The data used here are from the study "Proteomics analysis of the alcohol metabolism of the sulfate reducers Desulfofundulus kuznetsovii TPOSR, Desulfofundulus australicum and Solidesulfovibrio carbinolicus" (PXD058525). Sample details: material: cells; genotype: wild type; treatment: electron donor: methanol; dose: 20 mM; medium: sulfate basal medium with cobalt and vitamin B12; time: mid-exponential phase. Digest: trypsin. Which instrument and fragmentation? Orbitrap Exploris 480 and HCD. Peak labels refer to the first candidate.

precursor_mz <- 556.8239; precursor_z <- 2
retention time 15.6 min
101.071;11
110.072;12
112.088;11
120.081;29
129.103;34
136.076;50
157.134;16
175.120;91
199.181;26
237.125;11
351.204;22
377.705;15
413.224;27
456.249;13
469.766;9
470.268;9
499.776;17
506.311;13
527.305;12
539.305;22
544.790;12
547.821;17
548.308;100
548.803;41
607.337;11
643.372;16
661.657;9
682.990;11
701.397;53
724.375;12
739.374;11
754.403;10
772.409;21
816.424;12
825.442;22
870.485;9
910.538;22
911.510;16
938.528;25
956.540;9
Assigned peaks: 175.12 y1 +R | 506.31 y4 +FAI | 643.37 y5 +H | 772.41 y6 +E | 607.34 b5 | 754.40 b6 +F | 377.71 b6^2+ | 825.44 b7 +A | 413.22 b7^2+ | 938.53 b8 +I | 469.77 b8^2+ | 456.25 y7-17^2+ | 157.13 a2 | 547.82 parent-18^2+ | 548.31 parent-17^2+ | 110.07 Imm-H | 112.09 Imm-R-17 | 120.08 Imm-F | 470.27 b8^2+ isotope
Possible peptides:
1) ALREHFAIR: 0.99
Chemical formula: C50H81N17O12
Monoisotopic mass: 1111.6251 Da
Share of listed intensity explained: 53%
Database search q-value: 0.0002
Precursor neutral mass: 1111.633 Da
Residues the ladder does not order: A1-R3